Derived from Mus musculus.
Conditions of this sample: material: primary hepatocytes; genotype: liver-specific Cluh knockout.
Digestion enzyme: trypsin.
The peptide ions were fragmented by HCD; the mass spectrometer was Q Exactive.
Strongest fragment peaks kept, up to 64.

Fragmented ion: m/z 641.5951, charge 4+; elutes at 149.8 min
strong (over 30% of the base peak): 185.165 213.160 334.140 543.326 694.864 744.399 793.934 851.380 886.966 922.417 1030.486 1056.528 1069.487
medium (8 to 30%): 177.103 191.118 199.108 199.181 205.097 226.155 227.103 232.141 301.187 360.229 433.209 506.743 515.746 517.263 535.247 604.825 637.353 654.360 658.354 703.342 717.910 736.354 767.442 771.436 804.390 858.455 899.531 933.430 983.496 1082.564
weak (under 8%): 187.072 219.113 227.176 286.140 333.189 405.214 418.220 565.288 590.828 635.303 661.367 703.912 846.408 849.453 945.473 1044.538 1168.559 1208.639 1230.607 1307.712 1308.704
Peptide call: IIPKPEFPRADGIVPETWTDGPK
Probability correct: 90%
Theoretical neutral mass: 2562.3482 Da; Share of listed intensity explained: 23%; Bond coverage: 10 of 22; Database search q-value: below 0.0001; Protein's organism: Mus musculus; Neutral mass: 2562.351 Da; Residues whose order the peaks leave open: P3-K4, P5-G12, T19-D20, G21-K23
Fragment matches:
301.187: y3+
517.263: y5+
703.342: y6+
804.390: y7+
933.430: y8+
1030.486: y9+
515.746: y9++
1056.528: y19++
227.176: b2+
661.367: b12++
717.910: b13++
767.442: b14++
226.155: y2-H2O+
506.743: y9-H2O++
199.181: a2+
286.140: int. DGI
Likely interfering peptide: IVFADGNFWGR (2+, m/z 641.32): b2+ 213.160, y2+ 232.141, b3+ 360.229, y3+ 418.220, y4+ 565.288, y6+ 736.354, y7+ 851.380, y8+ 922.417, y9+ 1069.487, y10+ 1168.559